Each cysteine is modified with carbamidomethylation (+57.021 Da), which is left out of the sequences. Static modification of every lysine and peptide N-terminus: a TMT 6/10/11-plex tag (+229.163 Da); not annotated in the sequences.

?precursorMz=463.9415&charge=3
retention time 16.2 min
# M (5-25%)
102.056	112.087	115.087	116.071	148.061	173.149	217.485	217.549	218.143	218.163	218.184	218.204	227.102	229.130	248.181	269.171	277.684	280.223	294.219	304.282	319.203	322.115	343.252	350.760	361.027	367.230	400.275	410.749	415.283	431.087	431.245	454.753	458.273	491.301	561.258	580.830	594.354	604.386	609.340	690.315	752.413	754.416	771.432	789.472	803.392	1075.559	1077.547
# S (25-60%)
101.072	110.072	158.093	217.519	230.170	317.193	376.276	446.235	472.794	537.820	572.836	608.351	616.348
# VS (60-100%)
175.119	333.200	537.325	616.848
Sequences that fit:
1. KLEDEAAR 99%
Modified residues: only the fixed ones | Molecular formula: C54[13C]8H106N14[15N]2O19 | Monoisotopic mass: 1388.8029 Da | Error: -0.2 ppm | Explained intensity: 44% | Backbone bonds with an ion: 7 of 7 | Order taken from the database: none
Matched peaks: {"Imm-E": 102.056, "Imm-R-NH3": 112.087, "y1-NH3": 158.093, "y1": 175.119, "y2-NH3": 229.130, "whole tag": 230.170, "b1^2": 294.219, "y3": 317.193, "b2^2": 350.760, "b3^2": 415.283, "y4": 446.235, "precursor-NH3^3": 458.273, "b4^2": 472.794, "b5^2": 537.325, "y5": 561.258, "b6^2": 572.836, "b7^2": 608.351, "y6": 690.315, "y7": 803.392}

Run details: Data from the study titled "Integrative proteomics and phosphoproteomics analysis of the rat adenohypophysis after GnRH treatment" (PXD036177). The analysed material came from Rattus norvegicus. The study asks how gonadotropin-releasing hormone (GnRH) stimulation changes protein abundance and protein phosphorylation in the rat adenohypophysis, in relation to FSH synthesis and secretion. Male rats received a GnRH analog (gonadorelin) or served as negative controls, three pooled replicates per group. Samples were TMT-labelled, combined, fractionated by high-pH HPLC and analysed for the proteome and an IMAC-enriched phosphoproteome. Peptides were generated by digestion with trypsin. The peptide ions were fragmented by HCD; the mass spectrometer was Q Exactive HF.